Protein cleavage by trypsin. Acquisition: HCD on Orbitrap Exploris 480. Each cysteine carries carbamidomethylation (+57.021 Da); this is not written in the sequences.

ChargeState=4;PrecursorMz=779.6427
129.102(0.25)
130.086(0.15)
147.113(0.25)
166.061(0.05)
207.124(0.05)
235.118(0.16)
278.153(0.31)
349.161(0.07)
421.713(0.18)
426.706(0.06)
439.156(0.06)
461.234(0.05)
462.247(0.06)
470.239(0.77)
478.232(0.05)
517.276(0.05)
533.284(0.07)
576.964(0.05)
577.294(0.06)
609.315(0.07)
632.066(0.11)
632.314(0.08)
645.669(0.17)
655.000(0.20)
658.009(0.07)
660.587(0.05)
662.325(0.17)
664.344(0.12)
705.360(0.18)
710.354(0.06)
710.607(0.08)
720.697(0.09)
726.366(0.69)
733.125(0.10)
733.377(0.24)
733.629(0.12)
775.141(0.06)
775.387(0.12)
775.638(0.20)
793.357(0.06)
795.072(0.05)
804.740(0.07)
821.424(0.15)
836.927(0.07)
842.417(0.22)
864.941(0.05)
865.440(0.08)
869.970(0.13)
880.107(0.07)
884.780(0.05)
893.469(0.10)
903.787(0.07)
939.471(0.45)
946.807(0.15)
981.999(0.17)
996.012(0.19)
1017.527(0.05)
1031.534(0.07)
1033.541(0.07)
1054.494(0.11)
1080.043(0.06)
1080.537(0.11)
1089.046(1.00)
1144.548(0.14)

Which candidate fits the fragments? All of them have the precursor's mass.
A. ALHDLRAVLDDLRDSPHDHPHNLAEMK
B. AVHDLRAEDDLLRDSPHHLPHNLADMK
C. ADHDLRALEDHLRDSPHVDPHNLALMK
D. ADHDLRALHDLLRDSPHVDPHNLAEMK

Answer: D, ADHDLRALHDLLRDSPHVDPHNLAEMK. Matched b and y ion counts: 13 for A, 6 for B, 6 for C and 24 for D.

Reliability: 0.99
Peak annotations: 129.102: y_1-H2O | 130.086: y_1-NH3 | 147.113: y_1 | 207.124: internal-PH-CO | 235.118: internal-PH | 278.153: y_2 | 349.161: internal-PHN | 421.713: y_7++ | 439.156: b_4 | 461.234: y_8-H2O++ | 462.247: internal-PHNL | 470.239: y_8++ | 478.232: y_4 | 533.284: internal-PHNLA | 576.964: b_15+++ | 577.294: b_15+++ 13C | 609.315: b_16+++ | 655.000: b_17+++ | 658.009: y_17+++ | 662.325: internal-PHNLAE | 705.360: y_6 | 726.366: b_19+++ | 733.125: y_25++++ | 733.377: y_25++++ 13C | 733.629: y_25++++ 13C2 | 775.141: precursor-H2O++++ | 775.387: precursor-NH3++++ | 775.638: precursor-NH3++++ 13C | 821.424: b_14++ | 842.417: y_7 | 864.941: b_15++ | 865.440: b_15++ 13C | 880.107: b_23+++ | 903.787: b_24+++ | 939.471: y_8 | 946.807: b_25+++ | 981.999: b_17++ | 1031.534: b_18++ | 1054.494: y_9 | 1080.043: b_19-H2O++ | 1080.537: b_19-NH3++ | 1089.046: b_19++ | 1144.548: b_10